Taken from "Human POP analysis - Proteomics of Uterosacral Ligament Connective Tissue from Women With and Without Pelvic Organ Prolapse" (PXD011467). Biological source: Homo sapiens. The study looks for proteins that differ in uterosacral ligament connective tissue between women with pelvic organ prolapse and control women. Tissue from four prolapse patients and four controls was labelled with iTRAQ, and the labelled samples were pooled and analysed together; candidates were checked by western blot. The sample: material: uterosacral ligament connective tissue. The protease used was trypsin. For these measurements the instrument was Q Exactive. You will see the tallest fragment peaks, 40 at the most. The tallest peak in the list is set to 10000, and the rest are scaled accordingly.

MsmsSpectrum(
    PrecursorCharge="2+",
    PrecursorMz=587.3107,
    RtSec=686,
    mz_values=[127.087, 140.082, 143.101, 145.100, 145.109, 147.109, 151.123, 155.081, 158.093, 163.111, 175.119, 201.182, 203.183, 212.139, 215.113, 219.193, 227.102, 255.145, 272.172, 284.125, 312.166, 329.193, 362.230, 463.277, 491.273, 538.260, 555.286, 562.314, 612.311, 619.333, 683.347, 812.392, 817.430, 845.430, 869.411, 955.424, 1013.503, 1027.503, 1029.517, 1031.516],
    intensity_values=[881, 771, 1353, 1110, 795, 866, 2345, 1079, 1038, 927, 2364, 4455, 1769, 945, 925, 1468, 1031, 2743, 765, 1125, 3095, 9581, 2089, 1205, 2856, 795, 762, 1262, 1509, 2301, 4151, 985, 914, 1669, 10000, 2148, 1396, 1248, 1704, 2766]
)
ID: [+304.2054]-GEAGPQ[+0.9840]GPR - near certain
Mods: an iTRAQ 8-plex tag on the N-terminus and deamidation on Q6
Theoretical neutral mass: 1172.6093 Da
Precursor error: -2.0 ppm
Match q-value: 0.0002
From protein: Collagen alpha-1(I) chain (COL1A1, P02452)
Protein positions: 353-361
Order not fixed by the main ion series: P5-Q6
Peak annotations:
internal GP-CO: 127.087
internal GP: 155.081
y1-NH3: 158.093
y1: 175.119
internal PQ[+0.9840]: 227.102
y2-NH3: 255.145
y2: 272.172
internal GPQ[+0.9840]: 284.125
y3-NH3: 312.166
y3: 329.193
b1: 362.230
a2: 463.277
b2: 491.273
y5-NH3: 538.260
y5: 555.286
b3: 562.314
y6: 612.311
b4: 619.333
y7: 683.347
y8: 812.392
a6: 817.430
b6: 845.430